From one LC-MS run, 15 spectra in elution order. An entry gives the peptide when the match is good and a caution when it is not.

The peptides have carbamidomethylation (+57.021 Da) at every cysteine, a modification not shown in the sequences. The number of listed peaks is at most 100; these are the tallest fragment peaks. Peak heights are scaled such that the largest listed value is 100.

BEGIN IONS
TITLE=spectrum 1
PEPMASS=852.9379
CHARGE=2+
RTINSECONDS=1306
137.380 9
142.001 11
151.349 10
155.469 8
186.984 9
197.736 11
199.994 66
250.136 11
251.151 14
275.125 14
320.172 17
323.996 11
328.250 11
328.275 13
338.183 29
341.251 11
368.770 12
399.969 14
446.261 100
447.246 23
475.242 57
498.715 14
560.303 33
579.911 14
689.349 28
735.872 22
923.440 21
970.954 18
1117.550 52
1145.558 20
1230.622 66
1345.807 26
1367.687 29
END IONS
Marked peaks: 446.261 y(4); 560.303 y(5) +N; 689.349 y(6) +E; 1117.550 y(10); 1230.622 y(11) +L; 1367.687 y(12) +H; 338.183 b(3) +VTH; 475.242 b(4) +H; 1145.558 b(10); 320.172 b(3)-18; 447.246 a(4); 251.151 internal-HL; 275.125 internal-HH
Putative IDs:
1. VTHHLSNNIENPTTK	fairly high, 90%

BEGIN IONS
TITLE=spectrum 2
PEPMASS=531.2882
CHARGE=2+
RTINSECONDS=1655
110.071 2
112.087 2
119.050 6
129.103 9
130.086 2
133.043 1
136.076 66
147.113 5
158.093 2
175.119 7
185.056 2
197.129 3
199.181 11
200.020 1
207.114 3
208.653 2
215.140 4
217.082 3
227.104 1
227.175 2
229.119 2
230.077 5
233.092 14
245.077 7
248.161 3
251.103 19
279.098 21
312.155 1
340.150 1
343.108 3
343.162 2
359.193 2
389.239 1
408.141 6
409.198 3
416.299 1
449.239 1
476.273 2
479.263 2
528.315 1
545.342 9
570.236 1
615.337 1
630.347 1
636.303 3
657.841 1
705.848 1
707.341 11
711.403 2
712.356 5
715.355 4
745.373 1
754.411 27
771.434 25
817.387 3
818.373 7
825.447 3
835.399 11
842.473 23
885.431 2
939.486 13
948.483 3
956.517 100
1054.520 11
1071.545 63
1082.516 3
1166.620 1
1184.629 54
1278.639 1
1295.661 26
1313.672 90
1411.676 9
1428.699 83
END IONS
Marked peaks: 147.113 y(1) +K; 389.239 y(3) +LE; 476.273 y(4) +S; 636.303 y(5) +C; 707.341 y(6) +A; 835.399 y(8) +GA; 948.483 y(9) +L; 227.175 b(2) +LL; 129.103 y(1)-18; 130.086 y(1)-17; 817.387 y(8)-18; 818.373 y(8)-17; 409.198 y(8)-18^2+; 199.181 a(2); 133.043 imm C(cam)
Putative IDs:
1. LLGAACSLEK	fairly high, 90%

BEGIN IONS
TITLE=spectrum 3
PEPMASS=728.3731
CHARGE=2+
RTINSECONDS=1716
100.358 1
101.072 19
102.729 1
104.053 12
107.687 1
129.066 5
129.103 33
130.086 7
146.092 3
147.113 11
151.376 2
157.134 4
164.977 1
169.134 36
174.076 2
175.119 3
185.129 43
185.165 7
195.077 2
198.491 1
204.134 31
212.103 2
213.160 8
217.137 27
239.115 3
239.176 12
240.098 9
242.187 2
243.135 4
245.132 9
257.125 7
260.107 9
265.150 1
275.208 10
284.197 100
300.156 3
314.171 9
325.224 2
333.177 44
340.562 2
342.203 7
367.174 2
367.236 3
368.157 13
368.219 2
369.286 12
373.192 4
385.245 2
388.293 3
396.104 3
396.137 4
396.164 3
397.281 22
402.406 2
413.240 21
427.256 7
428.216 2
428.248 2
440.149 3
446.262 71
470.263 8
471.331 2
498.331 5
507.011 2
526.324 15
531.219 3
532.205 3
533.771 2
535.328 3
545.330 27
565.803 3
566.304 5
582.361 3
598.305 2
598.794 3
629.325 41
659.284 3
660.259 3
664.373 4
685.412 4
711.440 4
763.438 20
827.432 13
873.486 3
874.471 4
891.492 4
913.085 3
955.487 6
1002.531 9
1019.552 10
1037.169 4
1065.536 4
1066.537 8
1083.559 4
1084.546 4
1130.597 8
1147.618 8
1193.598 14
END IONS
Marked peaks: 147.113 y(1) +K; 275.208 y(2) +K; 388.293 y(3) +L; 535.328 y(4) +M[Oxidation]; 664.373 y(5) +E; 827.432 y(6) +Y; 955.487 y(7) +Q; 1083.559 y(8) +Q; 245.132 b(2) +LM; 373.192 b(3) +Q; 129.103 y(1)-18; 130.086 y(1)-17; 471.331 y(4)-64; 763.438 y(6)-64; 891.492 y(7)-64; 1019.552 y(8)-64; 1065.536 y(8)-18; 1066.537 y(8)-17; 533.771 y(8)-17^2+; 1147.618 y(9)-64; 1193.598 y(9)-18; 217.137 a(2); 101.072 imm Q; 104.053 imm M
Putative IDs:
1. LMQQQYEM[Oxidation]LKK	fairly high, 90%

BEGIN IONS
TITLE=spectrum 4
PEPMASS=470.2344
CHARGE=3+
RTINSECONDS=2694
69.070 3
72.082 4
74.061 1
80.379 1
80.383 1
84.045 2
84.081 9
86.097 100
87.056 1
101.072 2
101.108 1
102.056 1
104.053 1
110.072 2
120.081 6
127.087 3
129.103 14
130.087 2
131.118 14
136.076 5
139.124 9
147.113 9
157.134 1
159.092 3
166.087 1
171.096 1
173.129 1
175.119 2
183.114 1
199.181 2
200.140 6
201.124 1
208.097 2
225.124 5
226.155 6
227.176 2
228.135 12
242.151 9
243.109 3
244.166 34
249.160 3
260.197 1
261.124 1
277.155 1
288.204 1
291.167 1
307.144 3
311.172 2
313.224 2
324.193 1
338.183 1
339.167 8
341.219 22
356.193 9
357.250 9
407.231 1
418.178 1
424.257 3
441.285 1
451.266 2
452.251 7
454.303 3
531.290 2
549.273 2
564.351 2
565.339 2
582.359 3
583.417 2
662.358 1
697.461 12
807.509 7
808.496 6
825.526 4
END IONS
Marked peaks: nothing assigned
Putative IDs: unassigned
Part of the spectrum fits: IQNILLPK [z=2] - 147.113 y(1); 242.151 b(2); 244.166 y(2); 356.193 b(3); 357.250 y(3); 582.359 b(5); 583.417 y(5); 697.461 y(6)

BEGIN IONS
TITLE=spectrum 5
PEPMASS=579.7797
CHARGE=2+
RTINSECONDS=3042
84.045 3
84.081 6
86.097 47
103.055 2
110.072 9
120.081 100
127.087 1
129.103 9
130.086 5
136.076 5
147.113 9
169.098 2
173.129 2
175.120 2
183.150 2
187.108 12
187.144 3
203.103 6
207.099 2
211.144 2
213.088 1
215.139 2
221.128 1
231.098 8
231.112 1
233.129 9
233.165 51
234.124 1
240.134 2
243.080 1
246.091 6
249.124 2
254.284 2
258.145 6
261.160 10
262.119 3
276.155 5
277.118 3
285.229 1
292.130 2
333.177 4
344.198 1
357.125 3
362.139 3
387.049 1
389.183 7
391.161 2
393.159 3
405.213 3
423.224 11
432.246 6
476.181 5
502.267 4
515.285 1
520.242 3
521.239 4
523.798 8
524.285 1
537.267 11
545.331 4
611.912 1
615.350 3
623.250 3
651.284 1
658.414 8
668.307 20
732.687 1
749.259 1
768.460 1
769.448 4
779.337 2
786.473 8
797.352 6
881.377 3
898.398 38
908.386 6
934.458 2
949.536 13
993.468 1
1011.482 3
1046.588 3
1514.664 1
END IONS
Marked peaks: 147.113 y(1) +K; 276.155 y(2) +E; 423.224 y(3) +F; 537.267 y(4) +N; 668.307 y(5) +M; 797.352 y(6) +E; 898.398 y(7) +T; 1011.482 y(8) +L; 261.160 b(2) +FL; 129.103 y(1)-18; 130.086 y(1)-17; 258.145 y(2)-18; 405.213 y(3)-18; 520.242 y(4)-17; 651.284 y(5)-17; 779.337 y(6)-18; 881.377 y(7)-17; 993.468 y(8)-18; 344.198 b(3)-18; 233.165 a(2); 187.144 internal-LT-28; 203.103 internal-TE-28; 213.088 internal-TE-18; 215.139 internal-LT; 231.098 internal-TE; 234.124 internal-NF-28; 246.091 internal-MN; 249.124 internal-FE-28; 262.119 internal-NF; 277.118 internal-FE; 362.139 internal-TEM; 391.161 internal-NFE; 393.159 internal-MNF; 476.181 internal-TEMN; 84.045 imm E-18; 84.081 imm K-17; 86.097 imm L/I; 120.081 imm F
Putative IDs:
1. FLTEMNFEK	high, 99%
Another precursor seems to contribute: IPYQLIVGEK [z=2] - 211.144 b(2); 333.177 y(3); 432.246 y(4); 502.267 b(4); 545.331 y(5); 615.350 b(5); 658.414 y(6); 786.473 y(7); 949.536 y(8); 1046.588 y(9)

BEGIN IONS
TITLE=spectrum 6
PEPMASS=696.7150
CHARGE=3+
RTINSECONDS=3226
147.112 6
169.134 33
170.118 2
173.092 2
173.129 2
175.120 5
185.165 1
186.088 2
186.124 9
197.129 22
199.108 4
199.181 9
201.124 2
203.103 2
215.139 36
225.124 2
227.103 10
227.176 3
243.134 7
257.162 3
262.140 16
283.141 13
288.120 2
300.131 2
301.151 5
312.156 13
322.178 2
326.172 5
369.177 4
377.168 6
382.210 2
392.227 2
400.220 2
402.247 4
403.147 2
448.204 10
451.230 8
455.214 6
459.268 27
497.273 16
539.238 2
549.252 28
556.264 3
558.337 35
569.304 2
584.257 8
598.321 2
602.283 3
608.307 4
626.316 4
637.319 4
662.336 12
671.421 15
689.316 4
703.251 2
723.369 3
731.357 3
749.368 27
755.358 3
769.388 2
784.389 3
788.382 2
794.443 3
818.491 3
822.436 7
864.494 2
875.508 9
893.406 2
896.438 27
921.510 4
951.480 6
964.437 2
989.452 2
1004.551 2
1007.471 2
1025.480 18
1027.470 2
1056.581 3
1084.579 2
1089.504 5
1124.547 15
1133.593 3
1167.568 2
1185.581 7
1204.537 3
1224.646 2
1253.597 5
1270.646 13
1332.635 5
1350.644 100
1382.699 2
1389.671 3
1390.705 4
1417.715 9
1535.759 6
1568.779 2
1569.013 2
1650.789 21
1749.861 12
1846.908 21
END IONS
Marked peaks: 175.120 y(1) +R; 402.247 y(4) +GAV; 459.268 y(5) +G; 558.337 y(6) +V; 671.421 y(7) +I; 818.491 y(8) +F; 875.508 y(9) +G; 1004.551 y(10) +E; 1224.646 y(12) +GY; 1382.699 y(14) +SA; 227.176 b(2) +II; 864.494 b(8); 921.510 b(9) +G; 1084.579 b(10) +Y; 1270.646 b(12) +EG; 1417.715 b(13) +F; 257.162 y(2)-17; 199.181 a(2); 1056.581 a(10)
Putative IDs:
1. IIQTLHSAGYEGFIVGGAVR	high, 99%

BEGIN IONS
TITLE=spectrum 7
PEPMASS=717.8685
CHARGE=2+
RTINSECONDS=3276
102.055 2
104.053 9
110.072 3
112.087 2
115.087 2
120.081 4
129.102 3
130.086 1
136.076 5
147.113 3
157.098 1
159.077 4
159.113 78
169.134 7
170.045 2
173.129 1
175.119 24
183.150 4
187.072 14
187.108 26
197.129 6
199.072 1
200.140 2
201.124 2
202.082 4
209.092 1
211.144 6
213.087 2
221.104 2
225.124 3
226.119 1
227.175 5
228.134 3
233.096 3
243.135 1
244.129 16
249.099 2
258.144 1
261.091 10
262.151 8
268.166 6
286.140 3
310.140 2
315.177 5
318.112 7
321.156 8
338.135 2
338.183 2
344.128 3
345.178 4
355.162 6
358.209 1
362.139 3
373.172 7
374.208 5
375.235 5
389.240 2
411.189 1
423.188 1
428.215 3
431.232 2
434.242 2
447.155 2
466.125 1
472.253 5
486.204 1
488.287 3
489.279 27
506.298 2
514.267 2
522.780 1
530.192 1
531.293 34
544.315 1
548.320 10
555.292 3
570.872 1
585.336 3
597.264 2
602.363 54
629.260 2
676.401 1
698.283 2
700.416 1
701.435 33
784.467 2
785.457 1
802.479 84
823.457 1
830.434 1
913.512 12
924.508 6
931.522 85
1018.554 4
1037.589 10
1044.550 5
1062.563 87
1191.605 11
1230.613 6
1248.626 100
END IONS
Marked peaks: 175.119 y(1) +R; 262.151 y(2) +S; 375.235 y(3) +L; 489.279 y(4) +N; 602.363 y(5) +I; 701.435 y(6) +V; 802.479 y(7) +T; 931.522 y(8) +E; 1062.563 y(9) +M; 1191.605 y(10) +E; 1248.626 y(11) +G; 187.108 b(2) +SV; 244.129 b(3) +G; 373.172 b(4) +E; 358.209 y(3)-17; 472.253 y(4)-17; 585.336 y(5)-17; 784.467 y(7)-18; 785.457 y(7)-17; 913.512 y(8)-18; 1044.550 y(9)-18; 522.780 y(9)-18^2+; 1230.613 y(11)-18; 226.119 b(3)-18; 355.162 b(4)-18; 486.204 b(5)-18; 159.113 a(2); 345.178 a(4); 129.102 internal-VG-28; 157.098 internal-VG; 159.077 internal-GE-28; 173.129 internal-TV-28; 187.072 internal-GE; 200.140 internal-IN-28; 201.124 internal-TV; 228.134 internal-IN; 233.096 internal-EM-28; 261.091 internal-EM; 286.140 internal-VGE; 318.112 internal-GEM; 344.128 internal-MET-18; 362.139 internal-MET; 447.155 internal-GEME; 102.055 imm E; 104.053 imm M; 112.087 imm R-17
Putative IDs:
1. SVGEMETVINLSR	high, 99%
Another precursor seems to contribute: SNPVLTSYAIIEK [z=2] - 147.113 y(1); 202.082 b(2); 389.240 y(3); 823.457 y(7); 924.508 y(8); 1037.589 y(9)

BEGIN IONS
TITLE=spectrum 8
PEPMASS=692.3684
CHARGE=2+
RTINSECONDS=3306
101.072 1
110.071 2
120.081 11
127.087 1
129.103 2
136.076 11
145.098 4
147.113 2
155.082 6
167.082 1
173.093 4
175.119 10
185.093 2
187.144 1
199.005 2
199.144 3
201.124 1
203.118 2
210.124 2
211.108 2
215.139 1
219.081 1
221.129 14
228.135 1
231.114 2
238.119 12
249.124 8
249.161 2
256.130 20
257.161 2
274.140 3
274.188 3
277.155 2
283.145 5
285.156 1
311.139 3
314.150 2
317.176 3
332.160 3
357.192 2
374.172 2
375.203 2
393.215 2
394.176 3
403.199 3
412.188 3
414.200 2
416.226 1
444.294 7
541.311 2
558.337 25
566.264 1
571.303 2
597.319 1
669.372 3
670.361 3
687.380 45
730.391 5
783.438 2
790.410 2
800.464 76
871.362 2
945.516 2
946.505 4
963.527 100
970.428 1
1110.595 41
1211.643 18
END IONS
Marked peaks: 175.119 y(1) +R; 274.188 y(2) +V; 444.294 y(4) +GL; 558.337 y(5) +N; 687.380 y(6) +E; 800.464 y(7) +L; 963.527 y(8) +Y; 1110.595 y(9) +F; 1211.643 y(10) +T; 173.093 b(2) +AT; 274.140 b(3) +T; 257.161 y(2)-17; 541.311 y(5)-17; 669.372 y(6)-18; 783.438 y(7)-17; 945.516 y(8)-18; 946.505 y(8)-17; 597.319 y(10)-18^2+; 155.082 b(2)-18; 256.130 b(3)-18; 403.199 b(4)-18; 566.264 b(5)-18; 145.098 a(2); 221.129 internal-TF-28; 231.114 internal-TF-18; 249.124 internal-TF; 249.161 internal-YL-28; 277.155 internal-YL; 283.145 internal-FY-28; 285.156 internal-NGL; 311.139 internal-FY; 394.176 internal-TFY-18; 412.188 internal-TFY; 414.200 internal-LENG; 120.081 imm F; 136.076 imm Y
Putative IDs:
1. ATTFYLENGLVR	high, 99%

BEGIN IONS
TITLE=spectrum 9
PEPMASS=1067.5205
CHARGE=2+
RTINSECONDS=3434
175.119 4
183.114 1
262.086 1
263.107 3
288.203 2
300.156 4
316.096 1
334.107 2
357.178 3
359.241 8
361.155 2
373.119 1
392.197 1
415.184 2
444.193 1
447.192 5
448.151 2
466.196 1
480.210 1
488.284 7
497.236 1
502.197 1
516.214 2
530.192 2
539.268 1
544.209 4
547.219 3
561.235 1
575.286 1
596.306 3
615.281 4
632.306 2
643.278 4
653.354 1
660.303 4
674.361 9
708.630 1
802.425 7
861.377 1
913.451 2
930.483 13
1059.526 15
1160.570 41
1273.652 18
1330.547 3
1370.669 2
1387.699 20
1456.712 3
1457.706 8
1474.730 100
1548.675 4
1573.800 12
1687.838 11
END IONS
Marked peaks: 175.119 y(1) +R; 288.203 y(2) +L; 359.241 y(3) +A; 488.284 y(4) +E; 674.361 y(5) +W; 802.425 y(6) +Q; 930.483 y(7) +Q; 1059.526 y(8) +E; 1160.570 y(9) +T; 1273.652 y(10) +L; 1387.699 y(11) +N; 1474.730 y(12) +S; 1573.800 y(13) +V; 1687.838 y(14) +N; 300.156 b(3) +IGE; 447.192 b(4) +M[Oxidation]; 561.235 b(5) +N; 660.303 b(6) +V; 861.377 b(8) +SN; 913.451 y(7)-17; 1370.669 y(11)-17; 1456.712 y(12)-18; 1457.706 y(12)-17; 497.236 b(5)-64; 544.209 b(5)-17; 596.306 b(6)-64; 643.278 b(6)-17; 632.306 a(6); 262.086 internal-M[Oxidation]N; 316.096 internal-GEM[Oxidation]-18; 334.107 internal-GEM[Oxidation]; 361.155 internal-M[Oxidation]NV; 448.151 internal-GEM[Oxidation]N
Putative IDs:
1. IGEM[Oxidation]NVSNLTEQQWEALR	high, 99%

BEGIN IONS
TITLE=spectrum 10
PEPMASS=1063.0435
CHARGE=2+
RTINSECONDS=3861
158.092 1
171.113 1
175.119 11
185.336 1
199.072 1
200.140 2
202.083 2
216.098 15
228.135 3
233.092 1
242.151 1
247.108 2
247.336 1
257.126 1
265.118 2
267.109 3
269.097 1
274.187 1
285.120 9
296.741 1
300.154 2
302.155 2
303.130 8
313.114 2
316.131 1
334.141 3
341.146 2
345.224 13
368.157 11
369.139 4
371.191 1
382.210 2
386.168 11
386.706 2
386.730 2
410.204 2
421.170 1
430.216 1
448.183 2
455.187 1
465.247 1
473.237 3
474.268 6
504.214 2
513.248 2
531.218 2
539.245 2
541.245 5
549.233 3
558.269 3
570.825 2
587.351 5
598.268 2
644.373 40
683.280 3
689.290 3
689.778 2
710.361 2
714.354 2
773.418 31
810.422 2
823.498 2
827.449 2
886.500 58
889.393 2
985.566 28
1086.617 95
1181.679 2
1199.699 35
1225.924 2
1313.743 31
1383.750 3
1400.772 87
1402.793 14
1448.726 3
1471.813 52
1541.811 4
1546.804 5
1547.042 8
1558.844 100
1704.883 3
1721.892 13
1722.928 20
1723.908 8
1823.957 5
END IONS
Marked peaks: 175.119 y(1) +R; 274.187 y(2) +V; 345.224 y(3) +A; 474.268 y(4) +E; 587.351 y(5) +L; 644.373 y(6) +G; 773.418 y(7) +E; 886.500 y(8) +L; 985.566 y(9) +V; 1086.617 y(10) +T; 1199.699 y(11) +I; 1313.743 y(12) +N; 1400.772 y(13) +S; 1471.813 y(14) +A; 1558.844 y(15) +S; 216.098 b(2) +TN; 303.130 b(3) +S; 158.092 y(1)-17; 1181.679 y(11)-18; 1383.750 y(13)-17; 1541.811 y(15)-17; 1704.883 y(16)-17; 199.072 b(2)-17; 285.120 b(3)-18; 386.168 b(4)-18; 549.233 b(5)-18; 171.113 internal-GL; 200.140 internal-NI-28; 202.083 internal-NS; 228.135 internal-NI; 247.108 internal-TY-18; 265.118 internal-TY; 300.154 internal-LEG; 371.191 internal-GLEA
Putative IDs:
1. TNSTYSASNITVLEGLEAVR	high, 99%

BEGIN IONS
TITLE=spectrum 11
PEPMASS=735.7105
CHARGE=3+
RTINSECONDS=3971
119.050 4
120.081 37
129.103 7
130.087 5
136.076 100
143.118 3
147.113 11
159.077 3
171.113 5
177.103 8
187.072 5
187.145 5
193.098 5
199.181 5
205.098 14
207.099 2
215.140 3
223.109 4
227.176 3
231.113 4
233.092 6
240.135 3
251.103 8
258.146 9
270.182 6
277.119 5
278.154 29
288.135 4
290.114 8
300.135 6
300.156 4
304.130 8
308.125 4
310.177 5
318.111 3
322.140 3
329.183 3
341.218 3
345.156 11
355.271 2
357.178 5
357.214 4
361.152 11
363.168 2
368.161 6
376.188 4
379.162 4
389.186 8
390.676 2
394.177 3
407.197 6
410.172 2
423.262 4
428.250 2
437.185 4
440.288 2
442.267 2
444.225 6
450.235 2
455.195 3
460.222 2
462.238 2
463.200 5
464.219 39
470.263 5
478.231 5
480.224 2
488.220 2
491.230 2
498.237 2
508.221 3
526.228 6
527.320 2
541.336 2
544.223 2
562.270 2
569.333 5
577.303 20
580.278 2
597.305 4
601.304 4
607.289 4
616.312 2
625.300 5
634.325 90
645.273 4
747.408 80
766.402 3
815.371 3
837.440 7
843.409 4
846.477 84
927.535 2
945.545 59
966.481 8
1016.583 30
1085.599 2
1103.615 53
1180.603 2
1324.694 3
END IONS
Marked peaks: 147.113 y(1) +K; 310.177 y(2) +Y; 423.262 y(3) +L; 766.402 y(6) +DDI; 837.440 y(7) +A; 966.481 y(8) +E; 1180.603 y(10) +TL; 227.176 b(2) +LI; 815.371 b(8); 129.103 y(1)-18; 130.087 y(1)-17; 498.237 b(4)-18; 199.181 a(2); 136.076 imm Y
Putative IDs:
1. LICEGANGPITLEADDILYK	fairly high, 90%
Another precursor seems to contribute: FGYSAVVLGLGEMK [z=2] - 205.098 b(2); 278.154 y(2); 368.161 b(3); 407.197 y(3); 455.195 b(4); 464.219 y(4); 526.228 b(5); 577.303 y(5); 625.300 b(6); 634.325 y(6); 747.408 y(7); 846.477 y(8); 945.545 y(9); 1016.583 y(10); 1103.615 y(11)

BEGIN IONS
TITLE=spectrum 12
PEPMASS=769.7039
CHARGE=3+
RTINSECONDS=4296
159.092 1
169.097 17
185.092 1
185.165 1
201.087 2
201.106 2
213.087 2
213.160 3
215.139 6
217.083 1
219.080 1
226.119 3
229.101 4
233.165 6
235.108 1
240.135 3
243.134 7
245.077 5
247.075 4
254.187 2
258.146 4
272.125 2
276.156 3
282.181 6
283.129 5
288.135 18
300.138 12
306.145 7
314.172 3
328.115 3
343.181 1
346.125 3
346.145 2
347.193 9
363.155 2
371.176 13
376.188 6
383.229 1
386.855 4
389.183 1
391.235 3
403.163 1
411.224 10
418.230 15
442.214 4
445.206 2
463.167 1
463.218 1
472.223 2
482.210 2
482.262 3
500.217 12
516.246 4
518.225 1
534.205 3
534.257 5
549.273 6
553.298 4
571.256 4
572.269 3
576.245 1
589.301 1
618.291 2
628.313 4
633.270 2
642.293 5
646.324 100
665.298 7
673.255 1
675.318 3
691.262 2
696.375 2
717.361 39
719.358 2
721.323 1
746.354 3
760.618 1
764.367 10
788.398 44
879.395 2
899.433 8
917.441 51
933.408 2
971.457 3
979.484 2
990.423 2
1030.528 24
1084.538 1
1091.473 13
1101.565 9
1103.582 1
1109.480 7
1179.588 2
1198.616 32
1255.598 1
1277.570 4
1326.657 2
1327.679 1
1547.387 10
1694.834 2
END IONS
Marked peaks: 276.156 y(2) +EK; 347.193 y(3) +A; 418.230 y(4) +A; 549.273 y(5) +M; 646.324 y(6) +P; 717.361 y(7) +A; 788.398 y(8) +A; 917.441 y(9) +E; 1030.528 y(10) +I; 1101.565 y(11) +A; 1198.616 y(12) +P; 306.145 b(3) +ASF; 534.257 b(5) +ID; 665.298 b(6) +M; 764.367 b(7) +V; 879.395 b(8) +D; 1109.480 b(10) +ET; 1277.570 b(12) +PA; 258.146 y(2)-18; 201.106 y(4)-17^2+; 628.313 y(6)-18; 899.433 y(9)-18; 1084.538 y(11)-17; 288.135 b(3)-18; 516.246 b(5)-18; 746.354 b(7)-18; 990.423 b(9)-18; 1091.473 b(10)-18; 169.097 internal-PA; 201.087 internal-EA; 215.139 internal-IE-28; 217.083 internal-DE-28; 219.080 internal-DM-28; 229.101 internal-PM; 235.108 internal-SF; 240.135 internal-AAP; 243.134 internal-IE; 245.077 internal-DE; 247.075 internal-DM; 272.125 internal-EAA; 282.181 internal-PAI; 300.138 internal-APM; 314.172 internal-AIE; 328.115 internal-DET-18; 346.125 internal-DET; 346.145 internal-DMV; 371.176 internal-AAPM; 376.188 internal-FID; 383.229 internal-TPAI; 403.163 internal-MAAE; 411.224 internal-PAIE; 463.218 internal-SFID; 482.262 internal-PAIEA; 500.217 internal-PMAAE; 553.298 internal-PAIEAA
Putative IDs:
1. ASFIDMVDETPAIEAAPMAAEK	high, 99%

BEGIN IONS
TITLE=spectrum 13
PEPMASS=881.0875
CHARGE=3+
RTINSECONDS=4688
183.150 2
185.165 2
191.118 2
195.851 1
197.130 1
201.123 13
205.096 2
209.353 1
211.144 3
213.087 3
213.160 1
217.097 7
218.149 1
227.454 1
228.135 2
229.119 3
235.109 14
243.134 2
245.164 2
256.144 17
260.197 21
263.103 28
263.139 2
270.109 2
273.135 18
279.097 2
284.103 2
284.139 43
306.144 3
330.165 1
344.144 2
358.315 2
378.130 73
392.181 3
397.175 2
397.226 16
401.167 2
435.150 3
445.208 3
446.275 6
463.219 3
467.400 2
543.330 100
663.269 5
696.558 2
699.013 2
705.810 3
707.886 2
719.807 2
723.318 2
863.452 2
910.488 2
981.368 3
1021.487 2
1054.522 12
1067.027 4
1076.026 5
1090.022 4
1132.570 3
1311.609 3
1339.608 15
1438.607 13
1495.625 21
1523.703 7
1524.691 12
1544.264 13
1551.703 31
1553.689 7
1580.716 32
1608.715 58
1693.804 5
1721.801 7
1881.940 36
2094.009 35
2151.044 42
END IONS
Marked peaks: 260.197 y(2) +LK; 446.275 y(3) +W; 543.330 y(4) +P; 1881.940 y(15); 2094.009 y(17) +PD; 2151.044 y(18) +G; 1076.026 y(18)^2+; 1132.570 y(19)^2+ +L; 263.103 b(2) +FD; 378.130 b(3) +D; 1067.027 y(18)-18^2+; 235.109 a(2); 183.150 internal-IP-28; 201.123 internal-DL-28; 211.144 internal-IP; 213.087 internal-PD; 229.119 internal-DL; 256.144 internal-PW-28; 270.109 internal-GPD; 284.139 internal-PW; 344.144 internal-DDL; 397.226 internal-IPW; 401.167 internal-DDLG
Putative IDs:
1. FDDLGPDSGEEFRDEYLIPWLK	fairly high, 90%

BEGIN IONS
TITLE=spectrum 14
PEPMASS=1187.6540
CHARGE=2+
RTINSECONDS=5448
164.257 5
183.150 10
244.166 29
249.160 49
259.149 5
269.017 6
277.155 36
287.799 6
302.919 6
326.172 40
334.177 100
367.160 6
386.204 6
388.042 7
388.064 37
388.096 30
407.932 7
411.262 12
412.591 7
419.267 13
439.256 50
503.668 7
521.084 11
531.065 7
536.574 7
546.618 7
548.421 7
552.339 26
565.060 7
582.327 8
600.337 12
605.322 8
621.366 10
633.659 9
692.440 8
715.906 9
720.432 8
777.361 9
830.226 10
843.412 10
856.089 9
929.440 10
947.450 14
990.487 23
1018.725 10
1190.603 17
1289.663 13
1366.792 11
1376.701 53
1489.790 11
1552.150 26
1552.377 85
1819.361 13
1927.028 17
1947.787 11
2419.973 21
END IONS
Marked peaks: 244.166 y(2) +PK; 600.337 y(5) +EQV; 843.412 y(8) +AGD; 990.487 y(9) +F; 1190.603 y(11) +TV; 1289.663 y(12) +V; 1376.701 y(13) +S; 1489.790 y(14) +L; 277.155 b(2) +YL; 334.177 b(3) +G; 582.327 y(5)-18; 259.149 b(2)-18; 1366.792 b(13)-18; 249.160 a(2); 326.172 internal-PID; 439.256 internal-IPID; 552.339 internal-PIDLL
Putative IDs:
1. YLGIPIDLLSVTVFAGDEQVPK	fairly high, 90%

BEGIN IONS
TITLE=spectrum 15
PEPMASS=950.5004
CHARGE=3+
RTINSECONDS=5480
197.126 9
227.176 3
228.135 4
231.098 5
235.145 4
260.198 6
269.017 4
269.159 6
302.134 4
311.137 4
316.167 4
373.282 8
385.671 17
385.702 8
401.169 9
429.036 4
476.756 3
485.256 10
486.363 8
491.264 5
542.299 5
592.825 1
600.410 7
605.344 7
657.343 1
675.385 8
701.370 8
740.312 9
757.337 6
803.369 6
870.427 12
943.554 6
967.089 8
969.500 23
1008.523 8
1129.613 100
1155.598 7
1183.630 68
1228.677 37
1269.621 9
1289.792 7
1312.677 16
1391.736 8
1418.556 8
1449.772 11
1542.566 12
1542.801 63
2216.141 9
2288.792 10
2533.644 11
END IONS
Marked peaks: 260.198 y(2) +LK; 373.282 y(3) +L; 486.363 y(4) +I; 600.410 y(5) +N; 943.554 y(8) +DVE; 1129.613 y(10) +GE; 1228.677 y(11) +V; 1391.736 y(12) +Y; 197.126 b(2) +VP; 969.500 b(10)-18; 1183.630 b(12)-18; 1312.677 b(13)-18; 227.176 internal-IL; 228.135 internal-NI; 231.098 internal-TE; 302.134 internal-TEA; 316.167 internal-PFA; 401.169 internal-VGED
Putative IDs:
1. VPFAIADATTLTEAGYVGEDVENILLK	fairly high, 90%

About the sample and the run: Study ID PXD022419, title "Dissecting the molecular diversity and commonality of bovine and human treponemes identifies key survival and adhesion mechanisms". Sample details: organism: Treponema phagedenis; material: cell pellet. Proteins were cut into peptides with trypsin. The instrument in this experiment was Q Exactive.